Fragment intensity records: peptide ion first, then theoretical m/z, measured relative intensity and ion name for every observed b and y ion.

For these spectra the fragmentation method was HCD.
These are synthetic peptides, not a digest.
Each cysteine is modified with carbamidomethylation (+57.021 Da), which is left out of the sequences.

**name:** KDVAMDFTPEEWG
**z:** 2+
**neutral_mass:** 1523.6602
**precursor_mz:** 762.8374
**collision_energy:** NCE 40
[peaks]
244.129:75 "b2+"
262.119:100 "y2+"
343.198:42 "b3+"
414.235:44 "b4+"
545.275:64 "b5+"
617.257:19 "y5+"
660.302:63 "b6+"
807.371:25 "b7+"
908.418:65 "b8+"
1134.514:12 "b10+"
//

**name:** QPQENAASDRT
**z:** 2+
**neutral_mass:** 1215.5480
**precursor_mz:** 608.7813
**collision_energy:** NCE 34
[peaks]
226.119:8 "b2+"
276.167:24 "y2+"
391.194:7 "y3+"
478.226:47 "y4+"
544.752:8 "y10++"
549.263:100 "y5+"
620.300:48 "y6+"
734.343:55 "y7+"
863.385:39 "y8+"
991.444:54 "y9+"
//

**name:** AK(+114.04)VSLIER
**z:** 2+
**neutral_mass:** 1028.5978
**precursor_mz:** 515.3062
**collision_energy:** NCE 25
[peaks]
175.119:5 "y1+"
304.162:7 "y2+"
314.182:29 "b2+"
413.251:21 "b3+"
417.246:8 "y3+"
479.788:16 "y7++"
500.283:2 "b4+"
530.330:6 "y4+"
613.367:4 "b5+"
617.362:55 "y5+"
716.430:100 "y6+"
726.451:4 "b6+"
855.493:3 "b7+"
//

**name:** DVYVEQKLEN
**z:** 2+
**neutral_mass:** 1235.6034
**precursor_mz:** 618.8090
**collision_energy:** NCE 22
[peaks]
133.061:51 "y1+"
215.103:44 "b2+"
262.103:12 "y2+"
375.187:3 "y3+"
378.166:74 "b3+"
380.695:1 "y6++"
430.230:3 "y7++"
431.719:4 "b7++"
477.234:29 "b4+"
488.261:3 "b8++"
503.282:14 "y4+"
511.761:100 "y8++"
552.782:9 "b9++"
561.295:2 "y9++"
606.277:10 "b5+"
631.341:25 "y5+"
734.336:5 "b6+"
760.384:85 "y6+"
859.452:53 "y7+"
862.430:6 "b7+"
975.515:20 "b8+"
1022.515:39 "y8+"
1104.557:35 "b9+"
//

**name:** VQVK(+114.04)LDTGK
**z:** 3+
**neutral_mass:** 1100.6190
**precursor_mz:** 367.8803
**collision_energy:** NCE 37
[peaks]
147.113:41 "y1+"
204.134:71 "y2+"
228.134:51 "b2+"
305.182:100 "y3+"
327.203:8 "b3+"
420.209:57 "y4+"
533.293:51 "y5+"
775.431:4 "y6+"
//

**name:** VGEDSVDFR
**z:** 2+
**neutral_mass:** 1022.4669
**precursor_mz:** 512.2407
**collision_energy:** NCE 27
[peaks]
157.097:52 "b2+"
175.119:6 "y1+"
286.140:20 "b3+"
312.161:3 "y5++"
322.187:75 "y2+"
401.167:15 "b4+"
434.196:5 "y7++"
437.214:40 "y3+"
462.707:4 "y8++"
488.199:5 "b5+"
536.283:19 "y4+"
623.315:41 "y5+"
702.294:5 "b7+"
738.342:55 "y6+"
849.362:4 "b8+"
867.384:31 "y7+"
924.406:100 "y8+"
//

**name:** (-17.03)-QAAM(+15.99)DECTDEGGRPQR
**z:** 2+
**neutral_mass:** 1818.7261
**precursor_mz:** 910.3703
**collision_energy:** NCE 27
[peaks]
175.119:5 "y1+"
401.149:5 "b4+"
457.726:2 "y8++"
516.176:6 "b5+"
588.265:19 "y10++"
645.218:13 "b6+"
652.786:100 "y11++"
670.374:10 "y6+"
710.299:3 "y12++"
799.417:23 "y7+"
805.249:2 "b7+"
819.336:3 "y14++"
914.444:3 "y8+"
1420.510:4 "b13+"
//

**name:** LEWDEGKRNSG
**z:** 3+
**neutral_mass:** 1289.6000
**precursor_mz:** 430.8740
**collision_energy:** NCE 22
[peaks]
243.134:14 "b2+"
309.670:3 "y6++"
374.191:5 "y7++"
431.704:5 "y8++"
524.744:100 "y9++"
589.265:55 "y10++"
747.374:1 "y7+"
862.401:1 "y8+"
//

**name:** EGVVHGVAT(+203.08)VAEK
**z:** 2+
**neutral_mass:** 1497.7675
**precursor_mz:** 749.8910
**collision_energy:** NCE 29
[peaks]
147.113:5 "y1+"
187.071:2 "b2+"
276.155:3 "y2+"
286.140:13 "b3+"
347.193:2 "y3+"
385.208:2 "b4+"
522.267:14 "b5+"
557.791:9 "y9++"
678.357:8 "b7+"
750.388:100 "y5+"
821.425:3 "y6+"
920.494:3 "y7+"
977.515:9 "y8+"
1114.574:4 "y9+"
//

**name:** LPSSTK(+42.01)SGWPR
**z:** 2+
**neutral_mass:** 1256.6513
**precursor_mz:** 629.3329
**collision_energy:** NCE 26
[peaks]
175.119:1 "y1+"
211.144:8 "b2+"
272.172:11 "y2+"
298.176:4 "b3+"
385.208:1 "b4+"
437.233:1 "y7++"
458.251:2 "y3+"
486.256:1 "b5+"
515.273:7 "y4+"
524.265:3 "y9++"
572.791:100 "y10++"
602.305:12 "y5+"
656.361:2 "b6+"
772.410:7 "y6+"
873.458:8 "y7+"
960.490:11 "y8+"
986.494:3 "b9+"
1047.522:28 "y9+"
1144.575:7 "y10+"
//

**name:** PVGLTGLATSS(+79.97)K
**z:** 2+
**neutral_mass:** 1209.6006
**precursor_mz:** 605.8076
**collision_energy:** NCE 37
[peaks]
147.113:34 "y1+"
197.128:74 "b2+"
254.150:100 "b3+"
314.111:4 "y2+"
367.234:13 "b4+"
468.282:12 "b5+"
502.191:8 "y4+"
525.303:10 "b6+"
573.228:11 "y5+"
709.424:5 "b8+"
743.333:10 "y7+"
844.381:9 "y8+"
1014.487:8 "y10+"
//